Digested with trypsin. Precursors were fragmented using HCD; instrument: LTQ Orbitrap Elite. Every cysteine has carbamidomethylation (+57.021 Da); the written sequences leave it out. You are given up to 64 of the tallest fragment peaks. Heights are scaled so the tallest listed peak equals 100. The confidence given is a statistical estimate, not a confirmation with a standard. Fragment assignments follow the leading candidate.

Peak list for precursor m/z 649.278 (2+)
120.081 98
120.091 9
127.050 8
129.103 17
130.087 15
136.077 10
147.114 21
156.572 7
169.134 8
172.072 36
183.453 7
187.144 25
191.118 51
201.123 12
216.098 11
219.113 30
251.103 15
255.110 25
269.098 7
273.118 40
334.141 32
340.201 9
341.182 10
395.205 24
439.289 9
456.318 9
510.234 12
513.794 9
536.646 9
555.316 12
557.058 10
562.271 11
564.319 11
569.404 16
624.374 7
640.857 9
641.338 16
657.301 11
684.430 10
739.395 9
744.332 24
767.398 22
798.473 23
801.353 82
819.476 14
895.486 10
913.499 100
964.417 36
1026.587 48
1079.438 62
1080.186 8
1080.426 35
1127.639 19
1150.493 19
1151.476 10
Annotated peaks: 120.081 -> immonium F, 136.077 -> immonium Y, 191.118 -> a2, 219.113 -> b2, 334.141 -> b3, 395.205 -> y3, 510.234 -> y4, 657.301 -> y5, 744.332 -> y6, 801.353 -> y7, 964.417 -> y8, 1079.438 -> y9, 1150.493 -> y10
Rank 1: FADYGSFDYGR (secure, 99%)
Calculated mass: 1296.5411 Da
Share of listed intensity explained: 40%
Backbone bonds with an ion: 8 of 10
Residues whose order the peaks leave open: Y9-R11